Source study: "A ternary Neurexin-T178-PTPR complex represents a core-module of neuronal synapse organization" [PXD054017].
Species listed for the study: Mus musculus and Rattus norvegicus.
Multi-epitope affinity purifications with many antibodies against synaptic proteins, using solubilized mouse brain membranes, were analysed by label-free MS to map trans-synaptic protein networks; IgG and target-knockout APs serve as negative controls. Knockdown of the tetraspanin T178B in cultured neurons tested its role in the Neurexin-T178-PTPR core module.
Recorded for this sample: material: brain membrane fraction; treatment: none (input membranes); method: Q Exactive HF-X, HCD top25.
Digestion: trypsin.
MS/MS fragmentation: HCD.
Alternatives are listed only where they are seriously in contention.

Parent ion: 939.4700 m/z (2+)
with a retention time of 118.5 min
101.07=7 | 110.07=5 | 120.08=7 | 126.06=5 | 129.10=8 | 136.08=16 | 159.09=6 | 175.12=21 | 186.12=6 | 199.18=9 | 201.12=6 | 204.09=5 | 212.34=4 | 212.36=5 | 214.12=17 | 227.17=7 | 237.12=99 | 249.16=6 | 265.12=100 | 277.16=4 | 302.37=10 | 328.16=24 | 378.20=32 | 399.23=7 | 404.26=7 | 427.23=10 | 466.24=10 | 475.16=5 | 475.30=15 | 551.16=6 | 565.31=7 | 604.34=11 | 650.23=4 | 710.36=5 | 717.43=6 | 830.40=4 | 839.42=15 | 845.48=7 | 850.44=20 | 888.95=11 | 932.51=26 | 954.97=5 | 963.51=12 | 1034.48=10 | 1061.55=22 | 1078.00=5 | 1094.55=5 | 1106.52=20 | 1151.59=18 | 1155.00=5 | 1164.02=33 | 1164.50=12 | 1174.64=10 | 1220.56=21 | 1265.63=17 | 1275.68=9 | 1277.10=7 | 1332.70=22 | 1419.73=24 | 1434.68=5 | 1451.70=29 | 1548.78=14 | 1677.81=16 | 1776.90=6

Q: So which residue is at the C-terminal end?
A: R (arginine).

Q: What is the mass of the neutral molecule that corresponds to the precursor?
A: The calculation (m/z − 1.00728) × 2 returns 1876.925 Da.

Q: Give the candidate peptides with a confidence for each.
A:
1. VNNVWNGMIGEVVYQR, probability 99%

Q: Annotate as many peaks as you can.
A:
| m/z | ion |
|---|---|
| 175.12 | y1 |
| 466.24 | y3 |
| 565.31 | y4 |
| 850.44 | y7 |
| 963.51 | y8 |
| 1151.59 | y10 |
| 1265.63 | y11 |
| 1451.70 | y12 |
| 214.12 | b2 |
| 328.16 | b3 |
| 427.23 | b4 |
| 1434.68 | y12-NH3 |
| 186.12 | a2 |
| 399.23 | a4 |
| 101.07 | imm Q |
| 136.08 | imm Y |
| 159.09 | imm W |
Probable co-eluting peptide: TYLLDGSC[Carbamidomethyl]MVEESGTLESQLEATKR/3 at m/z 939.78, with b2 265.12, b3 378.20, y3 404.26, y4 475.30, y5 604.34, y6 717.43, y7 845.48, y8 932.51, y9 1061.55, y10 1174.64, y11 1275.68, y12 1332.70, y13 1419.73, y14 1548.78, y15 1677.81, y16 1776.90